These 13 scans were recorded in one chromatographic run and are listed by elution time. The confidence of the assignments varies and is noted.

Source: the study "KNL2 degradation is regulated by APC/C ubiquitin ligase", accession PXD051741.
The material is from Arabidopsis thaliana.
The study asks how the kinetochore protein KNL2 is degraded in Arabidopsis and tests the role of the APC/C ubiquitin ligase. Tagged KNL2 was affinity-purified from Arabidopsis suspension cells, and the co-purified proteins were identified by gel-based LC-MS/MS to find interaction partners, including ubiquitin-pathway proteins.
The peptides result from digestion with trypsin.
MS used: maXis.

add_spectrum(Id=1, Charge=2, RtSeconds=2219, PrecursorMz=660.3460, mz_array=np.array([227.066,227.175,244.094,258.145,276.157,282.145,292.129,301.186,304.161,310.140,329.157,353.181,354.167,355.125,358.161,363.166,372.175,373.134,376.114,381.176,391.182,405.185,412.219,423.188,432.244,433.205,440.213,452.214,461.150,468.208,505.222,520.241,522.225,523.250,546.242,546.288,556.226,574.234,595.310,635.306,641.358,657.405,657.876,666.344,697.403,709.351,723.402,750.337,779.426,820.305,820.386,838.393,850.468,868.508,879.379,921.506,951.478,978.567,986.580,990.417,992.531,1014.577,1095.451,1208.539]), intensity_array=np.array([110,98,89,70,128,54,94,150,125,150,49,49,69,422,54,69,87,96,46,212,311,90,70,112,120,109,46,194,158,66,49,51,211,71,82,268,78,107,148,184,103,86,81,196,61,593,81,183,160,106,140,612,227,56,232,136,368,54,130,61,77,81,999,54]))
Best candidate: EPTAAAIAYGLDK (confidence 99%)
Elemental formula: C59H94N14O20 | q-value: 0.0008
Annotated peaks:
y4	432.244
y5	595.310
y6	666.344
y7	779.426
y8	850.468
y9	921.506
y10	992.531
b3-H2O	310.140
b4-H2O	381.176
b5-H2O	452.214
b6-H2O	523.250

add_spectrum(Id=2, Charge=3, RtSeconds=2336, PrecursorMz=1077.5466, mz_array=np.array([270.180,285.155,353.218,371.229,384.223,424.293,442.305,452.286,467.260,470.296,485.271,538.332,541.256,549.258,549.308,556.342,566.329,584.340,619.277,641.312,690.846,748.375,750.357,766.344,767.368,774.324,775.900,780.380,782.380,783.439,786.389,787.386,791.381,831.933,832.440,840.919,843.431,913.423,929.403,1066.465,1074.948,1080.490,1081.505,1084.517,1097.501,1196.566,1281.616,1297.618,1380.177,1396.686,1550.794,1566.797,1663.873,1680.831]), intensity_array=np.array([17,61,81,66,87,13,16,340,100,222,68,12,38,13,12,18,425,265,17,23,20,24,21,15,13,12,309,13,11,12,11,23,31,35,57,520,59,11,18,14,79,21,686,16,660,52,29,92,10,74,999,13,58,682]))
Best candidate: MREIAEAYLGSSIKNAVVTVPAYFNDSQR selected as M+1 (confidence 90%)
Elemental formula: C142H225N39O45S | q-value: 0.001
Annotated peaks:
y5	619.277
y6	766.344
y7	929.403
y9	1097.501
y9²⁺	549.258
y10	1196.566
y11	1297.618
y12	1396.686
y13²⁺	748.375
y14	1566.797
y15	1680.831
y15²⁺	840.919
b15	1663.873
b15²⁺	832.440
y9-NH3	1080.490
internal AVV	270.180
internal NAV	285.155
internal AVVT	371.229
internal NAVV	384.223

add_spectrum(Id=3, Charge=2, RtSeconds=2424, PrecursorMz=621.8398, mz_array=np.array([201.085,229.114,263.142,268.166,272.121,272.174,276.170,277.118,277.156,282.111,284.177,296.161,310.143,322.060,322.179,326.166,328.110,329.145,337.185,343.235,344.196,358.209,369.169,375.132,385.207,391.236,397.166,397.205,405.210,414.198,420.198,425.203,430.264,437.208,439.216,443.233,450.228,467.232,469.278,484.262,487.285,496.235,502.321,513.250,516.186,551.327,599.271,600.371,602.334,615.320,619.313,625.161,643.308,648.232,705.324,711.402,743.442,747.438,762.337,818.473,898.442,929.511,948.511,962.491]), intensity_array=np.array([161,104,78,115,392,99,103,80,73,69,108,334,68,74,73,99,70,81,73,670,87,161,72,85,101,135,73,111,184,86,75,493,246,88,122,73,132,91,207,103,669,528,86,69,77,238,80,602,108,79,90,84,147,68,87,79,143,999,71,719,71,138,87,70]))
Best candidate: EIAE[-18.0106]AFLGSPVK (confidence 70%); or E[-18.0106]IAEAFLGSPVK (confidence 20%)
Localization is not certain.
Annotated peaks, assuming the first:
y3	343.235
y4	430.264
y5	487.285
y6	600.371
y7	747.438
y8	818.473
y9	929.511
b4	425.203
b5	496.235
b6	643.308
y5-H2O	469.278
b3-H2O	296.161
a4	397.205
internal FLGS	405.210

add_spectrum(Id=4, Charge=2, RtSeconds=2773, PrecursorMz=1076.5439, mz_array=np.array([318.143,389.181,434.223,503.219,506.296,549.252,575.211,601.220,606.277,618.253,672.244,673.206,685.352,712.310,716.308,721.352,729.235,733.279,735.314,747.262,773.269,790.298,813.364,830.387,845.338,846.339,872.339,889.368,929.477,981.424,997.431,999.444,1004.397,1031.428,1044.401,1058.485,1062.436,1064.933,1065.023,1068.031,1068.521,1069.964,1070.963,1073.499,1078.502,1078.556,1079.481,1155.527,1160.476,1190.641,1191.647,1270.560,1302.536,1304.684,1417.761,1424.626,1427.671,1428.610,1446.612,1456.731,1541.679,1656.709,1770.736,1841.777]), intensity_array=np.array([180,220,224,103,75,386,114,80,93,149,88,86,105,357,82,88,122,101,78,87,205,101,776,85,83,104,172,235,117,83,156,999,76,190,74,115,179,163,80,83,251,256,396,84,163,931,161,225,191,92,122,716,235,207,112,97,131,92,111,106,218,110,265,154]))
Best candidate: SSTTQTEINLPFITADASGAK (confidence 60%); or other (confidence 40%)
Annotated peaks:
y12	1190.641
y13	1304.684
y14	1417.761
b6	606.277
b7	735.314
b8-H2O	830.387
p-NH3²⁺	1068.031
y12 iso1	1191.647

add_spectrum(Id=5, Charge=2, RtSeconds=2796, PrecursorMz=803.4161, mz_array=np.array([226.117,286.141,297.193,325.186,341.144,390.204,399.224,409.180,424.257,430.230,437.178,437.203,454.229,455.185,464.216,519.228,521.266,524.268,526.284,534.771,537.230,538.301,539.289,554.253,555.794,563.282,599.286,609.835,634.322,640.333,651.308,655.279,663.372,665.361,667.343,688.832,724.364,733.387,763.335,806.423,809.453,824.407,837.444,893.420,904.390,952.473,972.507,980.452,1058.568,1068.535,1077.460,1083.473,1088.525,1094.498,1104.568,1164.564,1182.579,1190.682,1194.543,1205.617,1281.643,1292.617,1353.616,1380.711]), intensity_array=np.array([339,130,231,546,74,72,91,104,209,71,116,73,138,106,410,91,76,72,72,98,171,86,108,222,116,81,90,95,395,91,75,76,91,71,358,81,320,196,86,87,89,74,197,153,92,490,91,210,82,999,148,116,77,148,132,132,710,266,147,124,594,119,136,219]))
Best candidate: [+26.0157]-QAVVNPENTFFSVK (confidence 40%); or other (confidence 60%)
Annotated peaks:
y9	1068.535
y9²⁺	534.771
y10	1182.579
y11	1281.643
y12	1380.711
b2	226.117
b3	325.186
b4	424.257
b5	538.301
y10-H2O	1164.564
b5-NH3	521.266
a3	297.193
internal NPE	341.144
internal NPEN	455.185

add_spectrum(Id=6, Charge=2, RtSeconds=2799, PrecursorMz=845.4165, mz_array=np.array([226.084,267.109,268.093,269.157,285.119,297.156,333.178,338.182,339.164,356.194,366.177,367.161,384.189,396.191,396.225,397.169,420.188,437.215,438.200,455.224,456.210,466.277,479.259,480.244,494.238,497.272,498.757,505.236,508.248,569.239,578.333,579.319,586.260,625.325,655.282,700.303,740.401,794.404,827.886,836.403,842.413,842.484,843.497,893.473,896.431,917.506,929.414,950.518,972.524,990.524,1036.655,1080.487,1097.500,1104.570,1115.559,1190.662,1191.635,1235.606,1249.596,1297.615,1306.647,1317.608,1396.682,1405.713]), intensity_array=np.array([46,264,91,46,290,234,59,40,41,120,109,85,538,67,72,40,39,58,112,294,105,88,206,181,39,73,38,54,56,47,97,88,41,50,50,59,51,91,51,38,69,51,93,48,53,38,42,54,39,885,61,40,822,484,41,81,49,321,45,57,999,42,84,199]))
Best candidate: unidentified

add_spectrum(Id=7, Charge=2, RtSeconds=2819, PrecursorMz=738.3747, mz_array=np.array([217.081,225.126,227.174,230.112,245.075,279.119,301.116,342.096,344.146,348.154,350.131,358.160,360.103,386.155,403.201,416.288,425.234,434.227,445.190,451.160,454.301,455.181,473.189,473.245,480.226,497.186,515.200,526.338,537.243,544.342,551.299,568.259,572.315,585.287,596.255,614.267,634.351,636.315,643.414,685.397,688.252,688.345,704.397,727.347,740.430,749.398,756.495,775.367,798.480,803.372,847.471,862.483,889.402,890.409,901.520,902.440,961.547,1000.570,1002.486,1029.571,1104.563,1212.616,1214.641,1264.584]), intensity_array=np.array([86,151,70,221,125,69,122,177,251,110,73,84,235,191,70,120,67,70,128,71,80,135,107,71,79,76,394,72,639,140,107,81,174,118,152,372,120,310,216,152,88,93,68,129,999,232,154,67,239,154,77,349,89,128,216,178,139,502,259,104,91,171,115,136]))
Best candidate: [+42.0106]-EVDEVLLVGGM[+15.9949]TR (confidence 90%)
Elemental formula: C62H106N16O23S | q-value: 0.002
Annotated peaks:
y4	480.226
y5	537.243
y6	636.315
y7	749.398
y8	862.483
y9	961.547
b3	386.155
b4	515.200
b5	614.267
b6	727.347
y5-CH4SO	473.245
y6-CH4SO	572.315
y7-CH4SO	685.397
y8-CH4SO	798.480
b4-H2O	497.186
b5-H2O	596.255
a3	358.160
internal VDE	344.146

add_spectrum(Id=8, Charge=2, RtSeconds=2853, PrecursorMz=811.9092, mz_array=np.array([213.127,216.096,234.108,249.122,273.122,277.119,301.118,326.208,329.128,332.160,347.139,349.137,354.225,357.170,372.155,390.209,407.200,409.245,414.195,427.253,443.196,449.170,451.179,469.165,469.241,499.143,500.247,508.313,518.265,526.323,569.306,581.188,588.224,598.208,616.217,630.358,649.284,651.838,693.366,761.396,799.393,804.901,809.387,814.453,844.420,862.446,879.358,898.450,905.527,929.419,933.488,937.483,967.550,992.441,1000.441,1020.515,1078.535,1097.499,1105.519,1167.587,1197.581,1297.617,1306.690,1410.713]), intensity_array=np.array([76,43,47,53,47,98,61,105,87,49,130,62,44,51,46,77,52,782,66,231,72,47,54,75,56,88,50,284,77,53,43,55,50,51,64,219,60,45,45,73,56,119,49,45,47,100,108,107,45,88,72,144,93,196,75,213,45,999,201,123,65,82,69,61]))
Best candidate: [+42.0106]-AVITVPAYFNDSQR (confidence 85%); or other (confidence 15%)
Elemental formula: C73H111N19O23 | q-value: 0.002
Annotated peaks:
y3	390.209
y7	929.419
y8	1000.441
y9	1097.499
y11	1297.617
y12	1410.713
b2	213.127
b3	326.208
b4	427.253
b5	526.323
b4-H2O	409.245
b5-H2O	508.313
internal SQ	216.096
internal PAY	332.160

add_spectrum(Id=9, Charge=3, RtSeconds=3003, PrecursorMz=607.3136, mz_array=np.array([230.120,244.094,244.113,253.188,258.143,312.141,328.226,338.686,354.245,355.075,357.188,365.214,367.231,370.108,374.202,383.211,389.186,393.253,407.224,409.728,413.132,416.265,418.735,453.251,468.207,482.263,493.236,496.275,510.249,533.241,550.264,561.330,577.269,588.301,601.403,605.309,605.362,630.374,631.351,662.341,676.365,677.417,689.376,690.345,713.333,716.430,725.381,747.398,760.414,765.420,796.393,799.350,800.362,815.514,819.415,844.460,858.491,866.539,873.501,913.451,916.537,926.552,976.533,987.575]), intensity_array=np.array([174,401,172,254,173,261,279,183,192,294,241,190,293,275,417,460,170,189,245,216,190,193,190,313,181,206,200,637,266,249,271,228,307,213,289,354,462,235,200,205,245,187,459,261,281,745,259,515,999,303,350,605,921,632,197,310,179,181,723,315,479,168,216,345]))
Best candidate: [+26.0157]-IINEPTAAALSYGMTNK (confidence 85%); or other (confidence 15%)
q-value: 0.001
Annotated peaks:
y4	493.236
y5	550.264
y6	713.333
y7	800.362
y8	913.451
b2	253.188
b3	367.231
b4	496.275
b7	765.420
y5-NH3	533.241
y12-H2O²⁺	605.309
b6-H2O	676.365
b7-H2O	747.398
b8-NH3	819.415

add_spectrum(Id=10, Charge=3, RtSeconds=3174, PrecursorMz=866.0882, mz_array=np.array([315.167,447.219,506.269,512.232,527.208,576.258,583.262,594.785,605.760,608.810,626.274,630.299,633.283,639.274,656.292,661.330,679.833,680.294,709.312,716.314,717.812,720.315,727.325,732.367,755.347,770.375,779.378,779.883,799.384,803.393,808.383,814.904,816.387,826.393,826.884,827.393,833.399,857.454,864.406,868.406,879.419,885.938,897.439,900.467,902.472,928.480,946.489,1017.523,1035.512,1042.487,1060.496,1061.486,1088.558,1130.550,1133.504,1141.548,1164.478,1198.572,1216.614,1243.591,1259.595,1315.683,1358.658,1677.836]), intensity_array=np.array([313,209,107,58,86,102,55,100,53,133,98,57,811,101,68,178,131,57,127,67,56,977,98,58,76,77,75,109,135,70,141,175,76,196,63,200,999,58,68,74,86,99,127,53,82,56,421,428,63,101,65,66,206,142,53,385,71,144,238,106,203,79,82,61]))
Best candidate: no reliable match

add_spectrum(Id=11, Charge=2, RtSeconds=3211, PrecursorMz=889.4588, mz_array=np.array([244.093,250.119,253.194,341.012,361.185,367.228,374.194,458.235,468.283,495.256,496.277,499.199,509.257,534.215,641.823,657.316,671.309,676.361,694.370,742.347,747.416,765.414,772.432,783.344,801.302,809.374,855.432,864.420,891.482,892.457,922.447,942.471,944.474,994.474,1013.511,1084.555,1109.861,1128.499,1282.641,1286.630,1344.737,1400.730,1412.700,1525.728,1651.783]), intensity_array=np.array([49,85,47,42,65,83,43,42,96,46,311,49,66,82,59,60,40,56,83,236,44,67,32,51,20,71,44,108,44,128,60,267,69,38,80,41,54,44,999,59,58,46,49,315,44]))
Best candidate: [+26.0157]-IINEPTAASLAYGFER (confidence 85%); or other (confidence 15%)
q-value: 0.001
Annotated peaks:
y5	671.309
y6	742.347
y7	855.432
y8	942.471
y9	1013.511
y10	1084.555
y12	1282.641
y12²⁺	641.823
y14	1525.728
b2	253.194
b3	367.228
b4	496.277
b6	694.370
b7	765.414
b6-H2O	676.361
b7-H2O	747.416
a4	468.283
internal NE	244.093

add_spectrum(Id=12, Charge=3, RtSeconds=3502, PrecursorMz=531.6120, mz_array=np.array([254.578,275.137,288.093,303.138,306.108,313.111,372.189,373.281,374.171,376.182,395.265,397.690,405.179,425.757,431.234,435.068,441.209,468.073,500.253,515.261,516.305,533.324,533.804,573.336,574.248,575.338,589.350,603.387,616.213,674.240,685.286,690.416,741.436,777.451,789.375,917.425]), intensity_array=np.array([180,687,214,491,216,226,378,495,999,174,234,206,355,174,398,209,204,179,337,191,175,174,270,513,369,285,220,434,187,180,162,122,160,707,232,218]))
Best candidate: [+26.0157]-EFAAEEISSMVLIK (confidence 90%)
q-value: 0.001
Annotated peaks:
y3	373.281
y5	603.387
y6	690.416
y7	777.451
b2	303.138
b3	374.171
b5	574.248
b6-H2O	685.286
a2	275.137
internal SSM	306.108
internal SSMV	405.179
internal SMVL	431.234

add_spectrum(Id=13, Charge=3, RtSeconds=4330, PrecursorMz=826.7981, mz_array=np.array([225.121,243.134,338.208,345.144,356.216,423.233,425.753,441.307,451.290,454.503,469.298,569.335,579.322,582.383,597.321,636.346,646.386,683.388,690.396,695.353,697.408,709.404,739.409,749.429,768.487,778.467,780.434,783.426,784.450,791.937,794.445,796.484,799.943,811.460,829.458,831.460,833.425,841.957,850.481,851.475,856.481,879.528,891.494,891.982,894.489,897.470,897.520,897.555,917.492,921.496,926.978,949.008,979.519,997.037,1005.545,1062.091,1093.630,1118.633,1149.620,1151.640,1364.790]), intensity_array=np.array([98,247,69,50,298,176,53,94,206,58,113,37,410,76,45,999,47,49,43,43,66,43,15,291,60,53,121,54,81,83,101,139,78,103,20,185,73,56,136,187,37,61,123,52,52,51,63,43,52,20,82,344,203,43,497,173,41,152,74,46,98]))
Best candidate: ELLLLDVTPLSLGIETLGGVFTR with a sodium ion in place of a proton (+21.982 Da) (unlocalised) (confidence 90%)
Annotated peaks:
y3	423.233
y5	579.322
y6	636.346
y7	749.429
y8	850.481
y16²⁺	841.957
y17²⁺	891.494
y18²⁺	949.008
y19²⁺	1005.545
y20²⁺	1062.091
y21²⁺	1118.633
b2	243.134
b3	356.216
b4	469.298
b5	582.383
b6	697.408
b7	796.484
b8	897.520
b13	1364.790
y19-NH3²⁺	997.037
b2-H2O	225.121
b3-H2O	338.208
b4-H2O	451.290
b7-H2O	778.467
b8-H2O	879.528
a4	441.307
a7	768.487